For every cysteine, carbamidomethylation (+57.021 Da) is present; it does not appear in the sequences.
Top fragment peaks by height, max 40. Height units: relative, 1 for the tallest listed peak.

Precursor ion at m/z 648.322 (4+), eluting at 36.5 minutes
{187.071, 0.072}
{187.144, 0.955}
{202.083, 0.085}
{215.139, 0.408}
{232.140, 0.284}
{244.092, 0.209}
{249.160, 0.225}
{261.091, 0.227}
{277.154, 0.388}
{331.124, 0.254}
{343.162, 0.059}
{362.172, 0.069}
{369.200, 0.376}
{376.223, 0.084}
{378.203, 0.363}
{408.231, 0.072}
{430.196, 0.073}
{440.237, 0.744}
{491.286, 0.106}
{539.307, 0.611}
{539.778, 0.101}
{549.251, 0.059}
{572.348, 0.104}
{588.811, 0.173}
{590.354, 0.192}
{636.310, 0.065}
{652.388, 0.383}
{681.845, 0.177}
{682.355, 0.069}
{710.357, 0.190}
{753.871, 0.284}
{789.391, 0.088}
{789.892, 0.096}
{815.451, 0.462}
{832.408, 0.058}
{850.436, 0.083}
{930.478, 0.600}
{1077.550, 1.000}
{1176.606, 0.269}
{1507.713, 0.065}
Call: TLYLVMEYASGGEVFDYLVAHGR
Certainty: 0.99
Close rivals: none
Modified residues: none
Chemical formula: C119H176N28O35S
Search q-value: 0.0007
Order taken from the database: T1-L2, M6-E7, G12-E13, G22-R23
Ions assigned: 187.071 int(GE); 187.144 a2; 202.083 int(SGG); 215.139 b2; 232.140 y2; 244.092 int(GGE); 249.160 int(LY-CO); 261.091 int(ME); 277.154 int(LY); 331.124 int(SGGE); 343.162 int(GGEV); 362.172 int(VFD); 369.200 y3; 376.223 int(YLV); 378.203 b3; 408.231 y7++; 440.237 y4; 491.286 b4; 539.307 y5; 572.348 b5-H2O; 588.811 y10++; 590.354 b5; 652.388 y6; 681.845 y12++; 710.357 y13++; 753.871 y14++; 789.391 y15++; 789.892 y15++ isotope; 815.451 y7; 850.436 b7; 930.478 y8; 1077.550 y9; 1176.606 y10

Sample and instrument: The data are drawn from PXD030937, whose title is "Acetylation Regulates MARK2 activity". Taxon: Homo sapiens. Sample details: strain: 293A; material: immunopurified MARK2 gel band from transfected cells; genotype: MARK2-K82R (kinase inactive) overexpression. Enzyme used for proteolysis: trypsin. Spectra were acquired by HCD fragmentation; the instrument was Q Exactive HF.